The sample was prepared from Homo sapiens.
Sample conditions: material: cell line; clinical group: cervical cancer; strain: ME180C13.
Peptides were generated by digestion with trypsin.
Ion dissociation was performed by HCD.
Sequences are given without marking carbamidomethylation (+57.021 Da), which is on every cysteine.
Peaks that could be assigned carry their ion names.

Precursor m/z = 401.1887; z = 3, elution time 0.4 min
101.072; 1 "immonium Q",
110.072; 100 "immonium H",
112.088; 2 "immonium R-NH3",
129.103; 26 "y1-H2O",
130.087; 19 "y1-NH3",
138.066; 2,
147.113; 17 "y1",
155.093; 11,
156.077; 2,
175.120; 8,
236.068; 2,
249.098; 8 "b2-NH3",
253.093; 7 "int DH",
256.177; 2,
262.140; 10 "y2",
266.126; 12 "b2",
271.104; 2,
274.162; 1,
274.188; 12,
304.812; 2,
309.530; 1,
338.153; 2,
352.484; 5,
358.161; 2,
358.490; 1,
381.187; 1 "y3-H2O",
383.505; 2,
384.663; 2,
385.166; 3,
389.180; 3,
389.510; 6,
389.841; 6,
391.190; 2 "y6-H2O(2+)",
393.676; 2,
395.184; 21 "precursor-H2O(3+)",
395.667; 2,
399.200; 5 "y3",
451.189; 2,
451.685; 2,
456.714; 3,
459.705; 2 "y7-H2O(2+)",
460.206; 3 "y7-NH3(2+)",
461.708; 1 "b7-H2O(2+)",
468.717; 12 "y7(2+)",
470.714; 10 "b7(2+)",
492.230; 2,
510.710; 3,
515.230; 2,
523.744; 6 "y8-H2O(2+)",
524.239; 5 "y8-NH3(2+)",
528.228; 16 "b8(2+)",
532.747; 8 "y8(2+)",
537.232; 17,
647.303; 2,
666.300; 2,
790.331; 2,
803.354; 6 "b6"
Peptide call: HQHREDHDK
Conf.: 0.98
Calculated monoisotopic mass: 1200.5384 Da; Precursor mass error: +4.9 ppm; Share of listed intensity explained: 72%; Protein: Nucleosome-remodeling factor subunit BPTF (BPTF, Q12830); Residues: 865-873; Taxon: Homo sapiens; Order not shown by the fragments: H3-D6